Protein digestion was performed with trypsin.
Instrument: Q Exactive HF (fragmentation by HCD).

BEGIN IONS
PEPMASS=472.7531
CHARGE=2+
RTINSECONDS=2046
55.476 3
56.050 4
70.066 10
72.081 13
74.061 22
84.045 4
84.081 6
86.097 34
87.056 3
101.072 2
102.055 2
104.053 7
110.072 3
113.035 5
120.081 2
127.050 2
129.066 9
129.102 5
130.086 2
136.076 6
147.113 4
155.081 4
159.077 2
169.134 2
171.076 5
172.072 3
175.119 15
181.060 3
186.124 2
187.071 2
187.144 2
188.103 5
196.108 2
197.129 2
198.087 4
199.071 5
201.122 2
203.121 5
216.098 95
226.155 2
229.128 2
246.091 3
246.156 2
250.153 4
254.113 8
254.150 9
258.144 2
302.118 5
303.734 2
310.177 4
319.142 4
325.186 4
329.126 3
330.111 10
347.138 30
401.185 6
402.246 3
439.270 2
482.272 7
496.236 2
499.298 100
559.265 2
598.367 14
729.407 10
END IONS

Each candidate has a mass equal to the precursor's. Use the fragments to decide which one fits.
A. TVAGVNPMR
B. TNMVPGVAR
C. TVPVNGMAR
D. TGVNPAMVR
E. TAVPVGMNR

Answer: B

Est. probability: 0.99
Peak identities: 499.30 (y5), 216.10 (b2), 347.14 (b3), 74.06 (a1), 175.12 (y1), 598.37 (y6), 72.08 (Imm-V), 330.11 (b3-NH3), 729.41 (y7), 70.07 (Imm-P), 254.15 (VPG internal), 104.05 (Imm-M), 482.27 (y5-NH3), 199.07 (b2-NH3), 188.10 (a2), 250.15 (y5++), 198.09 (b2-H2O), 325.19 (PGVA internal), 319.14 (a3), 155.08 (PG internal), 402.25 (y4), 246.09 (NM internal), 87.06 (Imm-N), 329.13 (b3-H2O), 197.13 (VP internal), 169.13 (VP-CO internal), 246.16 (y2), 229.13 (y2-NH3)